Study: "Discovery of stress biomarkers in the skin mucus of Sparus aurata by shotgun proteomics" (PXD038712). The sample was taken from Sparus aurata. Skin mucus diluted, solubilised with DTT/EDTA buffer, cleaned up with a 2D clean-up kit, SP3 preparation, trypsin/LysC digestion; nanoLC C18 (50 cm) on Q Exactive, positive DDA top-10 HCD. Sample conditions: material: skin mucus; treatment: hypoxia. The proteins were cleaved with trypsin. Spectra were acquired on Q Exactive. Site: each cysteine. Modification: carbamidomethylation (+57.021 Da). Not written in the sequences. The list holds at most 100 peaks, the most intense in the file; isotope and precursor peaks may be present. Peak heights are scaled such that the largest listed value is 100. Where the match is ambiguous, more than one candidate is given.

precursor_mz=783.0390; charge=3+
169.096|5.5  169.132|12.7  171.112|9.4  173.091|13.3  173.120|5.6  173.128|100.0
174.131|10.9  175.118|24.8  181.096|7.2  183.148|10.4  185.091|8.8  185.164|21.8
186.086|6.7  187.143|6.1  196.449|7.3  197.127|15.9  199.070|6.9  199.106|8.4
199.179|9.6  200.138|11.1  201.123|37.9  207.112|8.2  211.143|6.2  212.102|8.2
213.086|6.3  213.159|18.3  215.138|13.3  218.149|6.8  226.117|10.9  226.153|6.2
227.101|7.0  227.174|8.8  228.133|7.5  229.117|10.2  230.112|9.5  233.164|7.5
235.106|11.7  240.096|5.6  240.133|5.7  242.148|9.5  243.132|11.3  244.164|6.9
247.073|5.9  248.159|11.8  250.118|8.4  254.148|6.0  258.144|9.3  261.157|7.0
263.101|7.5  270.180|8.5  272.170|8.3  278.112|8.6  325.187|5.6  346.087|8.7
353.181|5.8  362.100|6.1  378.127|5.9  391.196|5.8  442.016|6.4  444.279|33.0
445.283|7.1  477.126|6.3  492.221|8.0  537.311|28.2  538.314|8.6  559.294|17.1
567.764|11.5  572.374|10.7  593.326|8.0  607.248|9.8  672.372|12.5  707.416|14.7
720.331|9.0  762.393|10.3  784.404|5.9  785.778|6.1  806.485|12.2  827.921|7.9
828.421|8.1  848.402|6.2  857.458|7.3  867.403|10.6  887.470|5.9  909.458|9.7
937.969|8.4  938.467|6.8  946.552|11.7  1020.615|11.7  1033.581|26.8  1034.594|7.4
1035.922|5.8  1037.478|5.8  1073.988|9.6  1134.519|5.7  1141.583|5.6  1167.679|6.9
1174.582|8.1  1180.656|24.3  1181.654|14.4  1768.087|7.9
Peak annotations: 173.128 a2, 174.131 a2 M+1, 201.123 b2, 248.159 y2, 346.087 internal DDD, 362.100 internal DDM, 378.127 internal FDD, 444.279 y4, 445.283 y4 M+1, 477.126 internal DDDM, 572.374 y5, 762.393 y14++, 827.921 y15++, 828.421 y15++ M+1, 946.552 y9, 1033.581 y10, 1073.988 y19++, 1180.656 y11, 1181.654 y11 M+1
Candidate sequences:
* SIFDDDMDDIFSSSTVKPVTK	very strong, 99%
PTMs: none; Molecular formula: C102H159N23O38S; Calculated mass: 2346.0937 Da; Protein's organism: Sparus aurata; Order taken from the database: S1-I2, F3-D6, D8-I10, S13-V16, P18-V19, T20-K21